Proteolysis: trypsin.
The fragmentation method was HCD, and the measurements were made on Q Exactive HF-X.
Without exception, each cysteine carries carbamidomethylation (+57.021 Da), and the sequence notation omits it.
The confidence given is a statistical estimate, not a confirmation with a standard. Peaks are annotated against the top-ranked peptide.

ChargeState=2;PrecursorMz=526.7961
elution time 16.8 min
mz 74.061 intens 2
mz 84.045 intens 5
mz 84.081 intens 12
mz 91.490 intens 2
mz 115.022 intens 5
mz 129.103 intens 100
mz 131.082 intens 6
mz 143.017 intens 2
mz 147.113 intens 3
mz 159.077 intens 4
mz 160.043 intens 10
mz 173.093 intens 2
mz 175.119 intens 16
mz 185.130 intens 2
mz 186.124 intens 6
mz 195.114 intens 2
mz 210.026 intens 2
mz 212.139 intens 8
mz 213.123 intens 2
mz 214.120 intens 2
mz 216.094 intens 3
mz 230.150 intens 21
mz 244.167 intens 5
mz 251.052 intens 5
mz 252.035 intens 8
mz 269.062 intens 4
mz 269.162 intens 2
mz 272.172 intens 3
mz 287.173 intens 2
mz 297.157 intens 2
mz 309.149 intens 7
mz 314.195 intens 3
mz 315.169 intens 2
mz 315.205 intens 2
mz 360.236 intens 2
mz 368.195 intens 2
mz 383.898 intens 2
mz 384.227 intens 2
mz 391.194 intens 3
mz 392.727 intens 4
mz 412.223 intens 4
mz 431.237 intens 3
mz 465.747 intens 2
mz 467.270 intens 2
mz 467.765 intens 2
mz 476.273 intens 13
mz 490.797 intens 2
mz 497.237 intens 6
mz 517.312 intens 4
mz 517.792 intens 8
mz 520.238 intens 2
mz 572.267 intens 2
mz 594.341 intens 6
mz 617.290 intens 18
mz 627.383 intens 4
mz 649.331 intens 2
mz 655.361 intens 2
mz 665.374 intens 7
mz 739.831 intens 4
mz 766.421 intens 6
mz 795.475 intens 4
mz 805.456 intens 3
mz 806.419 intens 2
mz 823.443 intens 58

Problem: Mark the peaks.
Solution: 74.06 (a_1), 84.08 (immonium K-NH3), 175.12 (y_1), 212.14 (b_2-H2O), 213.12 (b_2-NH3), 230.15 (b_2), 269.16 (b_3-H2O), 287.17 (b_3), 360.24 (y_3), 412.22 (y_8^2+), 467.27 (y_9-H2O^2+), 467.77 (y_9-NH3^2+), 476.27 (y_9^2+), 517.79 (precursor-H2O^2+), 594.34 (y_5), 665.37 (y_6), 766.42 (y_7), 806.42 (y_8-NH3), 823.44 (y_8)

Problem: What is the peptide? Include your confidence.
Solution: TKGTASFGKR, confident, 99%

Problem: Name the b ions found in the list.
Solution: b2 and b3.